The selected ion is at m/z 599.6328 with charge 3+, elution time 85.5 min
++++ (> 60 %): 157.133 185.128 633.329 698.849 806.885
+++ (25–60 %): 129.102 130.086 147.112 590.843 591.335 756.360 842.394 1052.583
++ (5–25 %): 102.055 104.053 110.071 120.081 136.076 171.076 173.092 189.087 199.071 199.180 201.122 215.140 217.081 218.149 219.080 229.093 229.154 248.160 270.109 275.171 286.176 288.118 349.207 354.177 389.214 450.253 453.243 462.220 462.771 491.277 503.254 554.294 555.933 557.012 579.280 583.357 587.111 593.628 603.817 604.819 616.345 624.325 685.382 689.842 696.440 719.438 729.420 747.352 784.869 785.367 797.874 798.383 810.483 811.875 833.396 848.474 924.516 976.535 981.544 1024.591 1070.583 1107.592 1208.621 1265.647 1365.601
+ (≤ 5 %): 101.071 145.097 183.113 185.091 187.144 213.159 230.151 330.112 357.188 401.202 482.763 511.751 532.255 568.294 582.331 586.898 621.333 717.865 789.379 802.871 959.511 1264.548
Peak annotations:
147.112  y1+ +K
248.160  y2+ +T
349.207  y3+ +T
450.253  y4+ +T
719.438  y6+ +RI
848.474  y7+ +E
976.535  y8+ +Q
554.294  y9++ +M
1208.621  y10+ +T
604.819  y10++
1265.647  y11+ +G
633.329  y11++
698.849  y12++ +M
756.360  y13++ +D
806.885  y14++ +T
185.128  b2+ +LA
286.176  b3+ +T
401.202  b4+ +D
129.102  y1-H2O+
130.086  y1-NH3+
230.151  y2-H2O+
959.511  y8-NH3+
624.325  y11-H2O++
689.842  y12-H2O++
747.352  y13-H2O++
797.874  y14-H2O++
833.396  y15-H2O++
157.133  a2+
593.628  prec-H2O+++
145.097  internal-AT-CO
173.092  internal-AT
187.144  internal-IT-CO
189.087  internal-TD-CO
199.071  internal-TD-H2O
215.140  internal-IT
217.081  internal-TD
270.109  internal-ATD-H2O
288.118  internal-ATD
101.071  imm Q
102.055  imm E
104.053  imm M
798.383  y14-H2O++ isotope
Match: LATDMGTMQERITTTK
Estimated confidence: 99%
Formula: C73H129N21O27S2; Monoisotopic mass: 1795.8808 Da; Precursor error: -2.4 ppm; Explained intensity: 60%; Protein match: ATP synthase F(1) complex subunit beta, mitochondrial (ATP5F1B, P06576); Organism: Homo sapiens; Observed mass: 1795.877 Da; Stretches of unproven order: L1-A2, R11-I12

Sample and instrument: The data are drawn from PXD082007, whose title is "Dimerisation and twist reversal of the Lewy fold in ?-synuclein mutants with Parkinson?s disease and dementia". Organism: Homo sapiens. Sample conditions: material: brain; extract: sarkosyl-insoluble fraction; method: label-free LC-MS/MS, Q Exactive Plus. The protease used was trypsin. Fragmentation mode: HCD.